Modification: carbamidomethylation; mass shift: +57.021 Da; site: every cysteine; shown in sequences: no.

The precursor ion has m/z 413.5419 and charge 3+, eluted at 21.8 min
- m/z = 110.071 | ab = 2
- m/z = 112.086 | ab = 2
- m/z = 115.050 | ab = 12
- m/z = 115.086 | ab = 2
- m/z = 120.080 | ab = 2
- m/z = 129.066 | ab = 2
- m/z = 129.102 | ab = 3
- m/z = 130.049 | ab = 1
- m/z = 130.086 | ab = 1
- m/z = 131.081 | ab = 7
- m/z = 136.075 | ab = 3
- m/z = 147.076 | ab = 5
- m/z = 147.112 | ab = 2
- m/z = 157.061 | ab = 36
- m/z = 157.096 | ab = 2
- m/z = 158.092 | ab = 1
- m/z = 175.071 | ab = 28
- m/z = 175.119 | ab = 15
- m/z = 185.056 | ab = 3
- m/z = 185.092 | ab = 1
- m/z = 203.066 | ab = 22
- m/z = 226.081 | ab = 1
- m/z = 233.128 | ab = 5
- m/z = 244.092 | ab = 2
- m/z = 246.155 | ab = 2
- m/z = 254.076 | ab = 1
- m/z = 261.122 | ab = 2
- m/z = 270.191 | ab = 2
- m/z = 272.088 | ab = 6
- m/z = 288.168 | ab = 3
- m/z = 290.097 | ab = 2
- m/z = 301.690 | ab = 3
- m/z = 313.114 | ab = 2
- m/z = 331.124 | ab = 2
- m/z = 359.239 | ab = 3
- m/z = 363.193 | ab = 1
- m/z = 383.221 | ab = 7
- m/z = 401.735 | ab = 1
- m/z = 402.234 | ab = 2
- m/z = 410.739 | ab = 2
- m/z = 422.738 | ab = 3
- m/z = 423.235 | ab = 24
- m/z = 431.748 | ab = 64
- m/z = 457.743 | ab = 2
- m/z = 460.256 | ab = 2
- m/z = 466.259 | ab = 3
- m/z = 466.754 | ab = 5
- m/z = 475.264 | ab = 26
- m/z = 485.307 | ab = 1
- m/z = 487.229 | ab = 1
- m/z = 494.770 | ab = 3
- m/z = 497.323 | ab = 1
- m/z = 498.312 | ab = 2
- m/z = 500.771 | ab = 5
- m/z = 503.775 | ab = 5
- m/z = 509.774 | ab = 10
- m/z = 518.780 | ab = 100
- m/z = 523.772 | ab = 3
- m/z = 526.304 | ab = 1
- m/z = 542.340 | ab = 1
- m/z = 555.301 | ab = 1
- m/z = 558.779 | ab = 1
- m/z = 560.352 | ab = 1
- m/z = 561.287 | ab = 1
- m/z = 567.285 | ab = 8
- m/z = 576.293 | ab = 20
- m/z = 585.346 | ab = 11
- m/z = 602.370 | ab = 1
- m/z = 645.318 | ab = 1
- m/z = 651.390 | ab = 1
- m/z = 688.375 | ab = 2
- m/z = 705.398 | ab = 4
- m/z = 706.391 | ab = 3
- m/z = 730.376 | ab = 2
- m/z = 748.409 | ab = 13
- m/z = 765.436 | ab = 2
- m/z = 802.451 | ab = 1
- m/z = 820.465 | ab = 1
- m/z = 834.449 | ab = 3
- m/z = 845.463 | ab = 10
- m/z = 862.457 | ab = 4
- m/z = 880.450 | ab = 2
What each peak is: 175.119 [y1 +R] | 246.155 [y2 +A] | 359.239 [y3 +L] | 602.370 [y5 +SR] | 301.690 [y5²⁺] | 765.436 [y6 +Y] | 383.221 [y6²⁺] | 431.748 [y7²⁺ +P] | 475.264 [y8²⁺ +S] | 518.780 [y9²⁺ +S] | 576.293 [y10²⁺ +D] | 203.066 [b2 +SD] | 290.097 [b3 +S] | 158.092 [y1-NH3] | 498.312 [y4-NH3] | 585.346 [y5-NH3] | 748.409 [y6-NH3] | 845.463 [y7-NH3] | 422.738 [y7-H2O²⁺] | 423.235 [y7-NH3²⁺] | 466.259 [y8-H2O²⁺] | 466.754 [y8-NH3²⁺] | 509.774 [y9-H2O²⁺] | 567.285 [y10-H2O²⁺] | 185.056 [b2-H2O] | 272.088 [b3-H2O] | 175.071 [a2] | 157.096 [internal SP-CO] | 185.092 [internal SP] | 233.128 [internal PY-CO] | 261.122 [internal PY] | 270.191 [internal RL] | 688.375 [internal PYSRLA] | 112.086 [Imm-R-NH3] | 136.075 [Imm-Y]
Match: SDSSPYSRLAR [0.99]
Mods: none | Molecular formula: C51H83N17O19 | Mass error: -1.0 ppm | Intensity explained: 74% | Backbone bonds with an ion: 9 of 10 | Measured neutral mass: 1237.604 Da | Order not fixed by the main ion series: S7-R8

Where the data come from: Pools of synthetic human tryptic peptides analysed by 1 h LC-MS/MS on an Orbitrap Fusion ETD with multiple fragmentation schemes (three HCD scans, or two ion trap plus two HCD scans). Recorded for this sample: run type: standard. Fragmentation technique: HCD. No biological sample was used; the peptides were synthesised.